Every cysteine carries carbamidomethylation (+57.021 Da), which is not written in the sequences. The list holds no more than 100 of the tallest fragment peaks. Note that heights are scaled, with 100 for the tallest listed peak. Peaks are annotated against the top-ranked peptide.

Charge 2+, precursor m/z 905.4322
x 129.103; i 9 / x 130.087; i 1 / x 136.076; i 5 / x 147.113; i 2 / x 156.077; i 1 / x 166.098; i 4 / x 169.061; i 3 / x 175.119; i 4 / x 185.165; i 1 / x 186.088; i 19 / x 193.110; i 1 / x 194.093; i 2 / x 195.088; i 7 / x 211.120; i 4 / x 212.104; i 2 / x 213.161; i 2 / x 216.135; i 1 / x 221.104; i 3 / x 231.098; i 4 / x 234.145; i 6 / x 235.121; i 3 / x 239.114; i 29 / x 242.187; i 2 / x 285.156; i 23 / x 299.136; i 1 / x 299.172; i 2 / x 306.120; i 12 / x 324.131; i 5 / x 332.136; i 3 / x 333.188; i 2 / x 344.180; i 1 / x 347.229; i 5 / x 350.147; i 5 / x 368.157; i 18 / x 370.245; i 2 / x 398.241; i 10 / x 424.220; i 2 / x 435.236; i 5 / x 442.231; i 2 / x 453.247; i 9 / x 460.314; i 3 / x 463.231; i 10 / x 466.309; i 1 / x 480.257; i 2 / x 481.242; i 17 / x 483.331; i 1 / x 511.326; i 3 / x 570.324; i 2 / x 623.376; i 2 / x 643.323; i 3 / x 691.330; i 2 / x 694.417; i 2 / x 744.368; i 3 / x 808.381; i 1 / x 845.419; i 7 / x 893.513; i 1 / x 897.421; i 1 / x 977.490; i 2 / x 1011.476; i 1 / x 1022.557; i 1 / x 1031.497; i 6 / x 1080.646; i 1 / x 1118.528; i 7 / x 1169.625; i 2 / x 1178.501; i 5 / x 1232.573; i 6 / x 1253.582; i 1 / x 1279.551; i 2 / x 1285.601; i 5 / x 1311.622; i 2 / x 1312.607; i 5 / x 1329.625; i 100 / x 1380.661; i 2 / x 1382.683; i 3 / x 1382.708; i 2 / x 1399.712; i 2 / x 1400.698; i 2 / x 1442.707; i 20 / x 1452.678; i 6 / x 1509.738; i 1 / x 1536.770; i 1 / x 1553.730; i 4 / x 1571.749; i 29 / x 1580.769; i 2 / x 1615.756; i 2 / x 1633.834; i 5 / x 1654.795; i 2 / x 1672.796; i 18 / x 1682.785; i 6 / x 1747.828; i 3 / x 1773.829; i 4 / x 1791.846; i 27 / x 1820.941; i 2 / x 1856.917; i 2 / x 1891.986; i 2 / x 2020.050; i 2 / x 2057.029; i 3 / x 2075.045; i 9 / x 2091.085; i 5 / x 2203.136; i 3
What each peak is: y(1) +R (175.119), y(3) +GT (333.188), y(4) +F (480.257), y(5) +Y (643.323), y(6) +T (744.368), y(7) +T (845.419), y(8) +W (1031.497), y(9) +S (1118.528), y(10) +N (1232.573), y(11) +P (1329.625), y(12) +L (1442.707), y(13) +E (1571.749), y(14) +T (1672.796), b(2) +HT (239.114), b(3) +E (368.157), b(4) +L (481.242), y(11)-H2O (1311.622), y(13)-H2O (1553.730), y(14)-H2O (1654.795), b(2)-H2O (221.104), b(3)-H2O (350.147), b(4)-H2O (463.231), b(11)-H2O (1312.607), a(2) (211.120), a(4) (453.247), internal PN (212.104), internal TE (231.098), internal PNS (299.136), internal TEL (344.180), Imm-Y (136.076)
Call: HTELPNSWTTYFGTR (prob. 99%)
PTMs: none; Precursor mass error: +0.9 ppm; Backbone bonds with an ion: 13 of 14; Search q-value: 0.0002; Protein match: 27 kDa antigen Cfp30B (SRIMR7_36310, A0ABY3ZE21); Taxon: Streptomyces rimosus; Precursor neutral mass: 1808.850 Da; Stretches of unproven order: G13-T14

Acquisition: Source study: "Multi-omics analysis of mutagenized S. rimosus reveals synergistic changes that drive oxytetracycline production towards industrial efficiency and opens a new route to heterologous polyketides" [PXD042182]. The biological source of the sample is Streptomyces rimosus subsp. rimosus. Conditions of this sample: material: cells. The digestion used trypsin. Recorded on Q Exactive HF. Note that fragments of known charge are reported as if singly charged.